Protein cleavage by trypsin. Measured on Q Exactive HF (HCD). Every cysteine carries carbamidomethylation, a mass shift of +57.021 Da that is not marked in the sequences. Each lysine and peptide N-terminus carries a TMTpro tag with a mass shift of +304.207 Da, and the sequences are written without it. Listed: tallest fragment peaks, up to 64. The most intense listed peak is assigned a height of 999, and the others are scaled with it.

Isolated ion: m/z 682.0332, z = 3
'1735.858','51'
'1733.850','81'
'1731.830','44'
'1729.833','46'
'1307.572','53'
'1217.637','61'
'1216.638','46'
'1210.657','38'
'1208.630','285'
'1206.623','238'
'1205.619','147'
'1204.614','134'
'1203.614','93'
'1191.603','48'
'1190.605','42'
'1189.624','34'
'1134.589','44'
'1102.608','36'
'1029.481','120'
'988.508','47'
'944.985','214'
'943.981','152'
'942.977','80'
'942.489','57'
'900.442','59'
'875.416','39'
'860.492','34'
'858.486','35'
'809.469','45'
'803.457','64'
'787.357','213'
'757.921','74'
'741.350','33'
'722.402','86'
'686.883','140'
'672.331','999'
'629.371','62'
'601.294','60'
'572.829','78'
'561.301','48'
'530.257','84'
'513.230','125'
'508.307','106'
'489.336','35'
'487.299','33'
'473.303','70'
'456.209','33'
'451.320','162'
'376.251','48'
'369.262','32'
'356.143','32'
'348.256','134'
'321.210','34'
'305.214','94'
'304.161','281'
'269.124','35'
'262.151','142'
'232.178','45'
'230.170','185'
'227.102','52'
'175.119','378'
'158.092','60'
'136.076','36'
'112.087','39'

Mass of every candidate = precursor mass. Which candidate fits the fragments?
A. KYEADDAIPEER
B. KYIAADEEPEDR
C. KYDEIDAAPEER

The answer is KYDEIDAAPEER, option C. Matches among the b and y ions: 6 for A, 3 for B and 16 for C.

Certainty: 0.99
Peak assignments: 112.087 (imm. R-NH3) | 136.076 (imm. Y) | 158.092 (y1-NH3) | 175.119 (y1) | 227.102 (int. PE) | 304.161 (y2) | 305.214 (cleaved tag) | 356.143 (int. PEE) | 369.262 (b1^2+) | 508.307 (b3^2+) | 513.230 (y4-NH3) | 530.257 (y4) | 572.829 (b4^2+) | 601.294 (y5) | 629.371 (b5^2+) | 672.331 (y6) | 686.883 (b6^2+) | 722.402 (b7^2+) | 757.921 (b8^2+) | 787.357 (y7) | 900.442 (y8) | 1029.481 (y9) | 1307.572 (y11)